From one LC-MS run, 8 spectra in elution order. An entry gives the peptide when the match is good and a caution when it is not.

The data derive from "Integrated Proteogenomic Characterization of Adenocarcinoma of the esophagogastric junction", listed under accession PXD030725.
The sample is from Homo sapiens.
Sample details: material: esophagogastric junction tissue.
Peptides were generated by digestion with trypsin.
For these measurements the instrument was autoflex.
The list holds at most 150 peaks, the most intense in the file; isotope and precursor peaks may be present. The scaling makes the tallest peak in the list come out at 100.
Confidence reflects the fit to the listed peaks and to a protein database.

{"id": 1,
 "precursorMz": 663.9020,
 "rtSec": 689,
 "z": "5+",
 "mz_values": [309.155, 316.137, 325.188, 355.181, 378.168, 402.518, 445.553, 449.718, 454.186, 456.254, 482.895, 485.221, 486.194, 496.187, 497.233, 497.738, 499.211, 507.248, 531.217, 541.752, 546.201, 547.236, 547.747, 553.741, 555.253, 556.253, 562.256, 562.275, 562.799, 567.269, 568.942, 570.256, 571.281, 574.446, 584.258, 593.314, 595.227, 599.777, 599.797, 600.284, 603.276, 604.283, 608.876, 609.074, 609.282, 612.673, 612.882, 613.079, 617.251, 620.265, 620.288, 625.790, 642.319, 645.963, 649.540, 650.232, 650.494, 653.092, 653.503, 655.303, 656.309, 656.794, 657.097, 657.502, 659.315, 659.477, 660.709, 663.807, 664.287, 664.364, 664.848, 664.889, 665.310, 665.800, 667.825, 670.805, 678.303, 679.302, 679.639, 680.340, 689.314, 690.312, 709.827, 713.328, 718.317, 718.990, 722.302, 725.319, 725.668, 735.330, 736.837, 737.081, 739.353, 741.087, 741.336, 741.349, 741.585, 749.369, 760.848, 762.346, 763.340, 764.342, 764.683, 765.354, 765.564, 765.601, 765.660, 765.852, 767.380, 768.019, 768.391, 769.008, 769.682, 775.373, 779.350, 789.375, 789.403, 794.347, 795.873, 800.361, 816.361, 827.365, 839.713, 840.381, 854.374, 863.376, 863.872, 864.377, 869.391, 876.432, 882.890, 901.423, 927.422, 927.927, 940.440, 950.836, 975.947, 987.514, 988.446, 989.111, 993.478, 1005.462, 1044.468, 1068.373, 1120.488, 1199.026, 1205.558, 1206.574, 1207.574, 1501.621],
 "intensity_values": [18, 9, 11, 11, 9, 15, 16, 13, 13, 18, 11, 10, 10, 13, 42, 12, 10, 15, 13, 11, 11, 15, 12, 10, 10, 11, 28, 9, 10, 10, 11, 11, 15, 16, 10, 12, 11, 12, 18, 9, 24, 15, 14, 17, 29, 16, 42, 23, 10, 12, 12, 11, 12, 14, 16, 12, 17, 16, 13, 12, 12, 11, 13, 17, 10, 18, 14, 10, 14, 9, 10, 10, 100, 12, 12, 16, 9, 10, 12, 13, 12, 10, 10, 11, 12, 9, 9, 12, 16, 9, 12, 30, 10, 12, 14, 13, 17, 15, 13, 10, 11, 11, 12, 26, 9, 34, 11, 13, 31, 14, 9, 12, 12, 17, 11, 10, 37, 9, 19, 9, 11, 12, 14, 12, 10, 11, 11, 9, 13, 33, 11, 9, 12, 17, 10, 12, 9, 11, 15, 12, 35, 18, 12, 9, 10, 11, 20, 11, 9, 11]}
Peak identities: {"456.254": "y4", "593.314": "y5", "680.340": "y6", "767.380": "y7", "993.478": "y9", "497.233": "y9++", "1205.558": "y11", "603.276": "y11++", "402.518": "y11+++", "795.873": "y15++", "679.302": "y19+++", "612.673": "y28^5", "800.361": "b7", "863.376": "b15++", "927.422": "b17++", "749.369": "y7-H2O", "901.423": "y17-H2O++", "869.391": "b8-H2O", "854.374": "b15-H2O++", "882.890": "b16-H2O++", "497.738": "y9++ M+1", "679.639": "y19+++ M+1", "863.872": "b15++ M+1", "864.377": "b15++ M+2", "927.927": "b17++ M+1"}
Peptide matches: {"QQPPN[+0.9840]SFSQQHSETQGAEKPDPESSHSPPR": "very weak", "Q[+0.9840]QPPNSFSQQHSETQGAEKPDPESSHSPPR": "very weak", "QQPPNSFSQQHSETQGAEKPDPESSHSPPR picked at isotope +1": "very weak", "QQ[+0.9840]PPNSFSQQHSETQGAEKPDPESSHSPPR": "very weak"}

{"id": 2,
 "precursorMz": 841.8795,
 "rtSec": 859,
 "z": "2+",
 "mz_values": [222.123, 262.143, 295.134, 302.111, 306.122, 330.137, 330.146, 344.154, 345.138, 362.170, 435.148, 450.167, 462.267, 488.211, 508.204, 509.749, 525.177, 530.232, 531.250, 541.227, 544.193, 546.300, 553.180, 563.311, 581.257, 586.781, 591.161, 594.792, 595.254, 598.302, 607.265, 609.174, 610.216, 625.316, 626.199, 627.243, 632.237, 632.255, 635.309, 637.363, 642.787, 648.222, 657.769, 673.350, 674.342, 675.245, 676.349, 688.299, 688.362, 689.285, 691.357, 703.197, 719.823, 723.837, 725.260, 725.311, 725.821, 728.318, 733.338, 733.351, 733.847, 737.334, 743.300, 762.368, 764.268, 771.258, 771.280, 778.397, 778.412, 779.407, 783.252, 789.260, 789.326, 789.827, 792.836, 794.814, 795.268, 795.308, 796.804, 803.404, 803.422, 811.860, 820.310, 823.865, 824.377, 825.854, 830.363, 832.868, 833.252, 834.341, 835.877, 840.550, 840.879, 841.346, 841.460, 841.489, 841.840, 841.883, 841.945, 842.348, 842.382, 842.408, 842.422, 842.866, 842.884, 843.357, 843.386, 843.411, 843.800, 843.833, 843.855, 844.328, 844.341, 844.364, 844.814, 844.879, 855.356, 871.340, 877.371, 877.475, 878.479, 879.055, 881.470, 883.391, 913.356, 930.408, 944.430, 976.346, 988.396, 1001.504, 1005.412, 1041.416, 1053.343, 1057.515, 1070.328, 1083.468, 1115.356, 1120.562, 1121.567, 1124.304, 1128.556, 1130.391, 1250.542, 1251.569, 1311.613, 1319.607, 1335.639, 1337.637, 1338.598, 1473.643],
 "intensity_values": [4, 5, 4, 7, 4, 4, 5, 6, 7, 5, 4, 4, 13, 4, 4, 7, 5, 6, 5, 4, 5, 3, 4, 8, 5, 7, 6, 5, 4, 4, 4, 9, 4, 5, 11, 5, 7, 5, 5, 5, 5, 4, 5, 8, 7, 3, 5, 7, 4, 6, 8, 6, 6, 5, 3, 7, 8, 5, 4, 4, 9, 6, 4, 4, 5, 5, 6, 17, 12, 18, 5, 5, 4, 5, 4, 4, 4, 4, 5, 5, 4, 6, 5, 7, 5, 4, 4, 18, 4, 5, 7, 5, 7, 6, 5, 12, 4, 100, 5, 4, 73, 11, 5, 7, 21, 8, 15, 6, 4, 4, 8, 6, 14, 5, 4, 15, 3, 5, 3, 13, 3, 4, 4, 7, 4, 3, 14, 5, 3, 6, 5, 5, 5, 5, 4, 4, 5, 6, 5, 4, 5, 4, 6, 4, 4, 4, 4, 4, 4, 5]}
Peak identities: {"462.267": "y4", "563.311": "y5", "778.412": "y7", "877.475": "y8", "1120.562": "y10", "1335.639": "y12", "435.148": "b3", "673.350": "y6-H2O", "674.342": "y6-NH3", "723.837": "y13-H2O++", "789.260": "b6-NH3", "832.868": "p-H2O++", "841.883": "p++", "842.382": "p++ M+1", "878.479": "y8 M+1", "1121.567": "y10 M+1"}
Peptide matches: {"W[+31.9898]ESQQDVSQTTVSR": "strong"}
PTMs: dioxidation on W1
Theoretical neutral mass: 1681.7544 Da

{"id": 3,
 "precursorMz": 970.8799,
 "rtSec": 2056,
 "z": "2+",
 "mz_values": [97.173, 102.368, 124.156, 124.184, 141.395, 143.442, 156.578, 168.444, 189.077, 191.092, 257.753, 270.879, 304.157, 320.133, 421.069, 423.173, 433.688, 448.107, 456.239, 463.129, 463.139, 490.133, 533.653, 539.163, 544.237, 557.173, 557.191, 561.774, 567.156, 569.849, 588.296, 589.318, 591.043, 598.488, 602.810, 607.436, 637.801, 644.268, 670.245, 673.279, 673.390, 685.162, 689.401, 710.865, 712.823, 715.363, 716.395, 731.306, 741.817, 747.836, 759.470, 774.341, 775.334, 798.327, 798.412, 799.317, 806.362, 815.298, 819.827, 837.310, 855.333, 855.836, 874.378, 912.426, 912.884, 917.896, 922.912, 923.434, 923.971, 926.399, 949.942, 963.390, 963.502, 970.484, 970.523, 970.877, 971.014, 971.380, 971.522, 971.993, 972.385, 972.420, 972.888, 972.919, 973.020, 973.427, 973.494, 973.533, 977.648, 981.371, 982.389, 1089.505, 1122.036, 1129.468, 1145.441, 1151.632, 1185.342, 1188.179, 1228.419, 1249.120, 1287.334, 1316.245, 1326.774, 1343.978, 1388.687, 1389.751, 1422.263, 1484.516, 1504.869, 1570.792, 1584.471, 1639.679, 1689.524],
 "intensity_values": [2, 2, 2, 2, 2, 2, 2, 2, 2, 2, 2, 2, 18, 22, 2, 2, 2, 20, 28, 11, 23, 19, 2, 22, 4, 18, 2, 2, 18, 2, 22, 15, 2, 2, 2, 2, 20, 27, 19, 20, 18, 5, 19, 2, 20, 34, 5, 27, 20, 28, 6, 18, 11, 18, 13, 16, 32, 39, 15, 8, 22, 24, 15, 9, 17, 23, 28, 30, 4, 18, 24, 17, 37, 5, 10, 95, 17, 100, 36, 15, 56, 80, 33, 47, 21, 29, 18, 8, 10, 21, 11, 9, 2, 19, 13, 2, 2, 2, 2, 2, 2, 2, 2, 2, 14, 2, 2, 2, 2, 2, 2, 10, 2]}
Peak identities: {"304.157": "y2", "981.371": "y7", "819.827": "y13++", "855.333": "y14++", "463.139": "b4", "673.279": "b6", "774.341": "b7", "731.306": "y12-NH3++", "970.877": "p++", "855.836": "y14++ M+1", "971.380": "p++ M+1"}
Peptide matches: {"AC[+57.0215]AC[+57.0215]PLTDAEC[+57.0215]VEC[+57.0215]ER": "very weak"}

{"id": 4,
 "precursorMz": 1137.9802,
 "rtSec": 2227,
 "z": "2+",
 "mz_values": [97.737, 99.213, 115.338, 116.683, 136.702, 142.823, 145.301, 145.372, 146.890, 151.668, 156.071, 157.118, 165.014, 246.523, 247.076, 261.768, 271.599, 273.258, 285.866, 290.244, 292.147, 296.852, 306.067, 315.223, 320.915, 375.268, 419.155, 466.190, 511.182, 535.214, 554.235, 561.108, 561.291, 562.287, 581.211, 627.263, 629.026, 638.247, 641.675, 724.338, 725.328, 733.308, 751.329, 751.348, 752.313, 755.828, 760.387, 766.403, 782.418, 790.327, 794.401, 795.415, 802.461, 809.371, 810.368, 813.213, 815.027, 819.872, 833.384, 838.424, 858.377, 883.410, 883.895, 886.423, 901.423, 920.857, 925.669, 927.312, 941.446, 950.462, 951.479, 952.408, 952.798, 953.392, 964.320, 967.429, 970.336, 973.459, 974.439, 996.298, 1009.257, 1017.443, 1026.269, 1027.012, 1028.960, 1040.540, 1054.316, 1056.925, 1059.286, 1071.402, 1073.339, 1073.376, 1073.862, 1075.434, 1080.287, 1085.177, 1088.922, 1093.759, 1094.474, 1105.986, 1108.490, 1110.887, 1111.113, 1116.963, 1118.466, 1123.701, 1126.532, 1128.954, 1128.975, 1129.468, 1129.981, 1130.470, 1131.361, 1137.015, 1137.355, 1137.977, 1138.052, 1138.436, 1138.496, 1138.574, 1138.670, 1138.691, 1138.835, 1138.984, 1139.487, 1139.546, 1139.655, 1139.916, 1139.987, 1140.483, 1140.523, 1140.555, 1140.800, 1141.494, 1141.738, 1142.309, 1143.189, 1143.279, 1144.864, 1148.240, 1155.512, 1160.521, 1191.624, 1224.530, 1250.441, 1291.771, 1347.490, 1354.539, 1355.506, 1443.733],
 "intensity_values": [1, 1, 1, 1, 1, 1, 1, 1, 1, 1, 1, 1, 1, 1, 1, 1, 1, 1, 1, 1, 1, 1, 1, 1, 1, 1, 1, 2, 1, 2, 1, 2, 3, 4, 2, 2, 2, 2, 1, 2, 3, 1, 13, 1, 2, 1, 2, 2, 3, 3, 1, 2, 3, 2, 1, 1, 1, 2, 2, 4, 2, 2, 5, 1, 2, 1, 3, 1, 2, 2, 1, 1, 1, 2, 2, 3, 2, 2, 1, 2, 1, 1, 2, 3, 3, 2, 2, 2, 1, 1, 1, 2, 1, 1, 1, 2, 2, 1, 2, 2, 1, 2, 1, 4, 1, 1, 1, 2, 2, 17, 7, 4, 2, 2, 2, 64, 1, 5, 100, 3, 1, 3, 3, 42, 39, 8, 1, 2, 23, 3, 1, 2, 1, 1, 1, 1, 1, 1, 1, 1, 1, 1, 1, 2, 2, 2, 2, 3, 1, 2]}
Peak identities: {"561.291": "y5", "952.408": "y8", "1354.539": "y12", "883.410": "y17++", "1094.474": "y21++", "638.247": "b7", "751.329": "b8", "1105.986": "p-CH4SO++", "1128.975": "p-H2O++", "1129.468": "p-NH3++"}
Peptide matches: {"SGYSDAGLGLGDETDEM[+15.9949]PSTEK": "weak"}

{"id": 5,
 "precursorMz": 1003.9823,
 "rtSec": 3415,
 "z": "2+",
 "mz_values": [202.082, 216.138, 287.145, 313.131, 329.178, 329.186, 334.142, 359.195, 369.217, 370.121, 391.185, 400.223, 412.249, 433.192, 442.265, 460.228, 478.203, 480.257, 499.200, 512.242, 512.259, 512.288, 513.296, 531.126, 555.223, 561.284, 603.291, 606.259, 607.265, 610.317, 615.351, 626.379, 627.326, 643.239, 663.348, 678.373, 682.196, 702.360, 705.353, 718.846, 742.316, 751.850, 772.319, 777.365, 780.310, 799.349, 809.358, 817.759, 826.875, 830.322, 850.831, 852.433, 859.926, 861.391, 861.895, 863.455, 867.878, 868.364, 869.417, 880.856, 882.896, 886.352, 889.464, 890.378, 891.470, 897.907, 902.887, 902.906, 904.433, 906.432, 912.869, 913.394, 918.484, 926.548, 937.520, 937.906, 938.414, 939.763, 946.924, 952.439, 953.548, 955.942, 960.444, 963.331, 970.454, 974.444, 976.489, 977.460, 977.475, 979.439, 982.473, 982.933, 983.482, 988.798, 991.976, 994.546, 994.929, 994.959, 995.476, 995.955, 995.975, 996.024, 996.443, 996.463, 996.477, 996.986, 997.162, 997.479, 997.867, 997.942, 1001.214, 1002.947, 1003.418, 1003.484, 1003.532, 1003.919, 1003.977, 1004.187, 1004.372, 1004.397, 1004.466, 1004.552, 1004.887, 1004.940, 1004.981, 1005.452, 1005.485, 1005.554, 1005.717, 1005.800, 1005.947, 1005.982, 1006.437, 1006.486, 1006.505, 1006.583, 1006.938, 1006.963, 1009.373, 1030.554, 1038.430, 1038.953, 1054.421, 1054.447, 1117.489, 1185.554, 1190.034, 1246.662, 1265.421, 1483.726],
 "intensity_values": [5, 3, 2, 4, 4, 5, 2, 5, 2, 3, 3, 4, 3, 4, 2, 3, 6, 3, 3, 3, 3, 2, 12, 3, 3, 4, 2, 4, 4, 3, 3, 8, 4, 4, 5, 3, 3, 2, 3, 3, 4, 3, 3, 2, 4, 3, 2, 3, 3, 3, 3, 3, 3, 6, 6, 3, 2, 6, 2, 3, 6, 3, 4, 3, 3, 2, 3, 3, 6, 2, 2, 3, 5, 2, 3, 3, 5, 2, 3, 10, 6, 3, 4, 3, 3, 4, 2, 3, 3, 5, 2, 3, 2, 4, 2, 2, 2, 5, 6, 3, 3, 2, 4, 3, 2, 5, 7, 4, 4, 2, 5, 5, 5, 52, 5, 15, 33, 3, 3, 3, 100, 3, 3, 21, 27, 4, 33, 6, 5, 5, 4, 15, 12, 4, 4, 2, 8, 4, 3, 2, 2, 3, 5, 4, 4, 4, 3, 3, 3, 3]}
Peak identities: {"478.203": "y5", "606.259": "y6", "499.200": "y9++", "1054.421": "y10", "329.178": "b3", "442.265": "b4", "513.296": "b5", "626.379": "b6", "994.959": "p-H2O++", "1003.977": "p++"}
Peptide matches: {"TINIALNNVGEDFQGGGC[+57.0215]K": "moderate"}

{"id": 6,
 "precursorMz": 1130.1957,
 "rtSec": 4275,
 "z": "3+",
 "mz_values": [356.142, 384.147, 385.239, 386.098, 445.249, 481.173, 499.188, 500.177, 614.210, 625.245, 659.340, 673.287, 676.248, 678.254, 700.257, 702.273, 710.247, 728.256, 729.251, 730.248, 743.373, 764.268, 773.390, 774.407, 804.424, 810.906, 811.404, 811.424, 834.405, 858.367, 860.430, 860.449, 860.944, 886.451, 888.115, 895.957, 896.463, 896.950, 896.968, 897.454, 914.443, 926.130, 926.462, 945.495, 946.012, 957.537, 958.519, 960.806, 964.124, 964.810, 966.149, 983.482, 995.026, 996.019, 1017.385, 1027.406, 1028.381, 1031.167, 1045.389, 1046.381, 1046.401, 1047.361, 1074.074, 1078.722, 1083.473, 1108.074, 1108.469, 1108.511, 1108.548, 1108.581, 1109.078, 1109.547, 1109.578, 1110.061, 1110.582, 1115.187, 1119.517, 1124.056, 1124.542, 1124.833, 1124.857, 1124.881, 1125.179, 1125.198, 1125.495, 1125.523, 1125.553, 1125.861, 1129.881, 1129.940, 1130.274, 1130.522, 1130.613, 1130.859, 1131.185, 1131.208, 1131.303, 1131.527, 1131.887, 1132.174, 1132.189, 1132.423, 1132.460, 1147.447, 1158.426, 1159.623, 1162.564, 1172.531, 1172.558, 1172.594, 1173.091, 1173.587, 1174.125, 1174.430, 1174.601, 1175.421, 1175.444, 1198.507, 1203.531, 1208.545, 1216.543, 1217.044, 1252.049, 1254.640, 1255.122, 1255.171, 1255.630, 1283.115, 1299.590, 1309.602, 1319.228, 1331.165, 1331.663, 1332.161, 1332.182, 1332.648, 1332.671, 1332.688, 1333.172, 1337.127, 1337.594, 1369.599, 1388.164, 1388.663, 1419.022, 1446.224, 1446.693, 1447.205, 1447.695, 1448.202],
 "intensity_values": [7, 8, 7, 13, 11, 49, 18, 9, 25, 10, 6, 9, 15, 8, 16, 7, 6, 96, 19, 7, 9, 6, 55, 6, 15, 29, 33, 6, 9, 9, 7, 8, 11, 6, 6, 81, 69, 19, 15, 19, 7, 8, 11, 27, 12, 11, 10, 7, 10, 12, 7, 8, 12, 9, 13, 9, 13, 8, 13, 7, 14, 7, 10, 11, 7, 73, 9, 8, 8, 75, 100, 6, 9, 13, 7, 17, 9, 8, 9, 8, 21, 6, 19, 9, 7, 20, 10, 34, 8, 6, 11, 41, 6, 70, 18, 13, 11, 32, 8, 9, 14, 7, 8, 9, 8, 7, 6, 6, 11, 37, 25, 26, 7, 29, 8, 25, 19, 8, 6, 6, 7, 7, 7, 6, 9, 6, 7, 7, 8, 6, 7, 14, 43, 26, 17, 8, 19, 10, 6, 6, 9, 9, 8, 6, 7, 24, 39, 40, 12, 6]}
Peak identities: {"445.249": "y4", "659.340": "y6", "773.390": "y8", "810.906": "y17++", "860.449": "y18++", "895.957": "y19++", "945.495": "y20++", "995.026": "y21++", "1108.074": "y23++", "1172.594": "y24++", "1331.165": "y27++", "1388.164": "y28++", "386.098": "b3", "499.188": "b4", "614.210": "b5", "728.256": "b6", "1045.389": "b9", "1174.430": "b10", "1216.543": "b23++", "1252.049": "b24++", "1337.127": "b26++", "1254.640": "y13-H2O", "481.173": "b4-H2O", "710.247": "b6-H2O", "1028.381": "b9-NH3", "1299.590": "b25-H2O++", "700.257": "a6", "1124.542": "p-NH3+++", "356.142": "internal-EPE", "811.404": "y17++ M+1", "860.944": "y18++ M+1", "896.463": "y19++ M+1", "896.968": "y19++ M+2", "1046.401": "b9 M+1", "1124.881": "p-NH3+++ M+1", "1173.091": "y24++ M+1", "1173.587": "y24++ M+2", "1217.044": "b23++ M+1", "1388.663": "y28++ M+1"}
Peptide matches: {"C[+47.9847]FSIDNPGYEPEVVAVHPGGDTVAIGGVDGNVR": "strong"}
PTMs: trioxidation on C1
Theoretical neutral mass: 3387.5677 Da

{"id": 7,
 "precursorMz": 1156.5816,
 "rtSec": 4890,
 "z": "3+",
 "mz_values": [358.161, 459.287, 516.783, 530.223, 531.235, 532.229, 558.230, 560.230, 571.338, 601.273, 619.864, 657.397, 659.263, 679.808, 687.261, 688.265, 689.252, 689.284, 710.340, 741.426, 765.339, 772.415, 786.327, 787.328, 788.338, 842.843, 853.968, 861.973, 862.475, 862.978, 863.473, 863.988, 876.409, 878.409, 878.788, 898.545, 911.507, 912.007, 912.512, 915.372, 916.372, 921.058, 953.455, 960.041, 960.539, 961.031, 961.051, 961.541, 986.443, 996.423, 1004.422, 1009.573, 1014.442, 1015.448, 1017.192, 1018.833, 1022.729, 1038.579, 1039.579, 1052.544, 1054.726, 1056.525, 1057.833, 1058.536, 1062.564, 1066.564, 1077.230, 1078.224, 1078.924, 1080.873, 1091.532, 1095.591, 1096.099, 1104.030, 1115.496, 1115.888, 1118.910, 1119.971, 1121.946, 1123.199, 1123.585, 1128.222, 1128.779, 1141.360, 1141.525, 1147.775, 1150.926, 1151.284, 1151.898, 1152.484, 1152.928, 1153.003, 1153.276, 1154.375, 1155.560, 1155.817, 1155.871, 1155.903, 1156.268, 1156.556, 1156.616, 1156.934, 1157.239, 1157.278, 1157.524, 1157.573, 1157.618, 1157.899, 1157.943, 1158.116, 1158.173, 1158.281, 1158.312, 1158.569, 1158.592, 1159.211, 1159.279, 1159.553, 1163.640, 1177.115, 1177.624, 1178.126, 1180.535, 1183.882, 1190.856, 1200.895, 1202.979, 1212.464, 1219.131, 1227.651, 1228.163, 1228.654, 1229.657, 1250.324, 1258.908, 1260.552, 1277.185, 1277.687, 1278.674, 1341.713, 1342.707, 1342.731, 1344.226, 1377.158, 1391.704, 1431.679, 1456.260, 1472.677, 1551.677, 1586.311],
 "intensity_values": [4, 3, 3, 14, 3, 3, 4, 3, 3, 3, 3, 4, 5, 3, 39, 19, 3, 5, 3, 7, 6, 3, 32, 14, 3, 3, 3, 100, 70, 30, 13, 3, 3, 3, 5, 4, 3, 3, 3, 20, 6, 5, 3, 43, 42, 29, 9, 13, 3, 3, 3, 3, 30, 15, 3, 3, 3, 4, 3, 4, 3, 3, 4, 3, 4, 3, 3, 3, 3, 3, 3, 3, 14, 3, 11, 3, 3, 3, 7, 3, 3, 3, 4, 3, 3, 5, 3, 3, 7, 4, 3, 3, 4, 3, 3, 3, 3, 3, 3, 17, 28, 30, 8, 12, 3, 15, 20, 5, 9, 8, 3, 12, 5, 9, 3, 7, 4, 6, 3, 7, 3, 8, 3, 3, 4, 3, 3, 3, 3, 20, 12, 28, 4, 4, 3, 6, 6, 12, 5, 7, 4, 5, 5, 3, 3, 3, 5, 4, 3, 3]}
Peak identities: {"459.287": "y4", "657.397": "y6", "898.545": "y9", "741.426": "y14++", "861.973": "y17++", "911.507": "y18++", "960.041": "y19++", "1009.573": "y20++", "1095.591": "y22++", "1177.115": "y23++", "1227.651": "y24++", "1277.185": "y25++", "1341.713": "y26++", "558.230": "b5", "687.261": "b6", "786.327": "b7", "915.372": "b8", "1014.442": "b9", "1115.496": "b10", "1219.131": "y24-NH3++", "996.423": "b9-H2O", "1260.552": "b11-H2O", "530.223": "a5", "986.443": "a9", "1150.926": "p-NH3+++", "358.161": "internal-EVE", "688.265": "b6 M+1", "787.328": "b7 M+1", "788.338": "b7 M+2", "862.475": "y17++ M+1", "862.978": "y17++ M+2", "863.473": "y17++ M+3", "912.007": "y18++ M+1", "912.512": "y18++ M+2", "916.372": "b8 M+1", "960.539": "y19++ M+1", "1015.448": "b9 M+1", "1177.624": "y23++ M+1", "1178.126": "y23++ M+2", "1228.163": "y24++ M+1", "1228.654": "y24++ M+2", "1277.687": "y25++ M+1"}
Peptide matches: {"[-18.0106]-EEGPYEVEVTYDGVPVPGSPFPLEAVAPTKPSK": "weak"}

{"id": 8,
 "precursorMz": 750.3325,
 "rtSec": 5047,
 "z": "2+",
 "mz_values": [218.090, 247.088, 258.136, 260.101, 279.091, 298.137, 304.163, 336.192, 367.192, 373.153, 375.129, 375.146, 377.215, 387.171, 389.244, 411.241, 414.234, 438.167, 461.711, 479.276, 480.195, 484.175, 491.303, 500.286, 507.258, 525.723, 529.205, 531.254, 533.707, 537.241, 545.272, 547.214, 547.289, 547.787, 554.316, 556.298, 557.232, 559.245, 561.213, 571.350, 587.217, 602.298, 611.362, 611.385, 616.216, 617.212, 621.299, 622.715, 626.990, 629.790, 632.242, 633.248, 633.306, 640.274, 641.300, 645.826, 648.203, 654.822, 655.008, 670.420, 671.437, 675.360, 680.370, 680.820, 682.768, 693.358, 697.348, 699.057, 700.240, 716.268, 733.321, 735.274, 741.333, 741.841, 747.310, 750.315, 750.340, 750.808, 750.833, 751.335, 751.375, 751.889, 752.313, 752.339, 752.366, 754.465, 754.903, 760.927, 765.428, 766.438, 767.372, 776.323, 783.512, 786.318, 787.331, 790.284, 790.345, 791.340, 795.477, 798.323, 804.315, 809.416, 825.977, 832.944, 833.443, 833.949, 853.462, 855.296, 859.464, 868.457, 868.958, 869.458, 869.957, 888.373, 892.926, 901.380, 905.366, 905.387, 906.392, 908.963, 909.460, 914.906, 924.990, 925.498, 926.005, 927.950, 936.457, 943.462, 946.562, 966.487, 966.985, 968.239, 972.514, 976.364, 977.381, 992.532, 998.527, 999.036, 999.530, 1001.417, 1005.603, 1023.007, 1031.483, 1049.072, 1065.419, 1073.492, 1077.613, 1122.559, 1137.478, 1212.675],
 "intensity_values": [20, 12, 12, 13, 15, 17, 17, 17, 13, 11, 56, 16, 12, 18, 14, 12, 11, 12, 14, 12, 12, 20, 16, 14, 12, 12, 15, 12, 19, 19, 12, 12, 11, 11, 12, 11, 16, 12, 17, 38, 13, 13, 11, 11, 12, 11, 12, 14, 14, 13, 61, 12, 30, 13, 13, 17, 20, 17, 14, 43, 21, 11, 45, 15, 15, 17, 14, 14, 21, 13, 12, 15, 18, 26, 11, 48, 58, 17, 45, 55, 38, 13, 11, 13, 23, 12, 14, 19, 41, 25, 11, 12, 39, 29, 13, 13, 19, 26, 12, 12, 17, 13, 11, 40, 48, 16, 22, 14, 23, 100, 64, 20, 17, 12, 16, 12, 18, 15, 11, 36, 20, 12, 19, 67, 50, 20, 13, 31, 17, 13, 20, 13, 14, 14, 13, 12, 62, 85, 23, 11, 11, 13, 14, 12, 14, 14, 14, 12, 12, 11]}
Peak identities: {"336.192": "y3", "767.372": "y7", "375.129": "b3", "561.213": "b4", "632.242": "b5", "905.387": "b8", "1065.419": "b9", "716.268": "b6-NH3", "786.318": "b7-H2O", "888.373": "b8-NH3", "741.333": "p-H2O++", "750.340": "p++", "633.248": "b5 M+1", "741.841": "p-H2O++ M+1", "906.392": "b8 M+1"}
Peptide matches: {"NMEWATATC[+57.0215]VLGF": "moderate"}